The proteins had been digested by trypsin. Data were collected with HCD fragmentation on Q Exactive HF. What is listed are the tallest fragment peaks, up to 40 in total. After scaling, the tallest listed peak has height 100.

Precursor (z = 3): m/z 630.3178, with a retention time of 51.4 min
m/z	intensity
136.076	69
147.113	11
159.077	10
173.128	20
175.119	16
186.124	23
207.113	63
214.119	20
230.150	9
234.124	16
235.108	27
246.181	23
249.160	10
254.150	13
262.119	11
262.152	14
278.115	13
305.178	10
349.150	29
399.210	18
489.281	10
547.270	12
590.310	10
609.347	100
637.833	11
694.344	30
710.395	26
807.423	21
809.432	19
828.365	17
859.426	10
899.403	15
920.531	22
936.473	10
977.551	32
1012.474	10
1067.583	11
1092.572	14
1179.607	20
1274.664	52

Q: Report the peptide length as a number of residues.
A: Length: 17 residues.

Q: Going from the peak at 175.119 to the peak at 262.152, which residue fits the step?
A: Peak-to-peak difference 87.033; matches serine (S), residue mass 87.032.

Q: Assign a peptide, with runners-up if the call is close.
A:
1. AYNVDFSDGPLTPLHSR	90%

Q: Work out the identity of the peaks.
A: y1+ at 175.119; y2+ at 262.152; y3+ at 399.210; y5+ at 609.347; y5++ at 305.178; y6+ at 710.395; y8+ at 920.531; y9+ at 977.551; y9++ at 489.281; y10+ at 1092.572; y11+ at 1179.607; y11++ at 590.310; b2+ at 235.108; b3+ at 349.150; a2+ at 207.113; int NV-CO at 186.124; int NV at 214.119; int YN at 278.115; imm. Y at 136.076
Another precursor seems to contribute: ASINTKPQLEIFADDVK, charge 3, m/z 630.34; its peaks: y1+ at 147.113; b2+ at 159.077; y2+ at 246.181; y5+ at 547.270; y6+ at 694.344; y7+ at 807.423; y8+ at 936.473; y11+ at 1274.664